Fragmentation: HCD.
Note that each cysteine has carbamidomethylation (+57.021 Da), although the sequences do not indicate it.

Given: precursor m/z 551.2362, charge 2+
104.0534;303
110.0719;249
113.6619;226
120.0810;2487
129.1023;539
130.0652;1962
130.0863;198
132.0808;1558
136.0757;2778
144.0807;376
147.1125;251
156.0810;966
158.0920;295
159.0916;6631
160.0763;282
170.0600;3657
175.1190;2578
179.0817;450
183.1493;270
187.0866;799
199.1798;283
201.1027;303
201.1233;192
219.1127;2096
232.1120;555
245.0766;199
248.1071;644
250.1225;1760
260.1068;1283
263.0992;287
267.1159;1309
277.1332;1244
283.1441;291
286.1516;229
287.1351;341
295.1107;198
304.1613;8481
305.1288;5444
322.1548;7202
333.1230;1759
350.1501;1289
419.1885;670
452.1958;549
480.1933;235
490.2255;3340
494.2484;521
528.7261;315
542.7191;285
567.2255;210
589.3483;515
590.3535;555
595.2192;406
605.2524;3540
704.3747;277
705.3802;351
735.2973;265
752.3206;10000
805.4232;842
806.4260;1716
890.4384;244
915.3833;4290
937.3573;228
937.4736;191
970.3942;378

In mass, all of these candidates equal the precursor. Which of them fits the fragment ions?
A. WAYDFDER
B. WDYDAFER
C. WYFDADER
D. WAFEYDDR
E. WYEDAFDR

The answer is C.

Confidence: 99%
Ions assigned:
y6	752.3206
y2	304.1613
a2	322.1548
Imm-W	159.0916
y7	915.3833
y5	605.2524
y4	490.2255
Imm-Y	136.0757
y1	175.1190
Imm-F	120.0810
b2	350.1501
y3	419.1885
y2-NH3	287.1351
y1-NH3	158.0920
precursor-NH3++	542.7191
y6-NH3	735.2973
y2-H2O	286.1516
int. DE	245.0766